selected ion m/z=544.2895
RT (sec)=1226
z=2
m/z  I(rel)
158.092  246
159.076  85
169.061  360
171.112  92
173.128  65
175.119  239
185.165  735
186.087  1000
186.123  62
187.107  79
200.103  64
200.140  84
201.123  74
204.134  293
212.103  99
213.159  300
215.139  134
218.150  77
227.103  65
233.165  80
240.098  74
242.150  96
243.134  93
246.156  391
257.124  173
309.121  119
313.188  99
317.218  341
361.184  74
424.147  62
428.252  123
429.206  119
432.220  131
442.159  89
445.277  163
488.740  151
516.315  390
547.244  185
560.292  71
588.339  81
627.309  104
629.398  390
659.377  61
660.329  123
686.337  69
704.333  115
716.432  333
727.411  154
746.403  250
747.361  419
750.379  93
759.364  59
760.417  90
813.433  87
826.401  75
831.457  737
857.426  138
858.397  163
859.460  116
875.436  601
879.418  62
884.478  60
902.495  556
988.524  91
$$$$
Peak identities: y1 +R = 175.119; y2 +A = 246.156; y3 +D = 361.184; y4 +A = 432.220; y5 +D = 547.244; y6 +L = 660.329; y7 +S = 747.361; y8 +Q = 875.436; y9 +L = 988.524; b2 +VL = 213.159; b4 +QS = 428.252; b7 +LDA = 727.411; y1-NH3 = 158.092; y8-H2O = 857.426; y8-NH3 = 858.397; y8-H2O²⁺ = 429.206; a2 = 185.165
First choice: VLQSLDADAR [high]
Precursor mass error: -2.3 ppm; Backbone bonds with an ion: 9 of 9; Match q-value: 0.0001; Neutral mass: 1086.564 Da
Probable co-eluting peptide: ANANSLAQLGK, 2+, precursor 543.80. Ions: b2 = 186.087; y2 = 204.134; b3 = 257.124; y3 = 317.218; y4 = 445.277; y5 = 516.315; y6 = 629.398; y7 = 716.432

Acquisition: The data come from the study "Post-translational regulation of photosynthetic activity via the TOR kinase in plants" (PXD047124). Sample: Nicotiana benthamiana. Sample conditions: material: leaf; treatment: biotin labelling; time: 2 h; extract: streptavidin enrichment of biotinylated proteins. Digestion: trypsin. Measured on Q Exactive (HCD).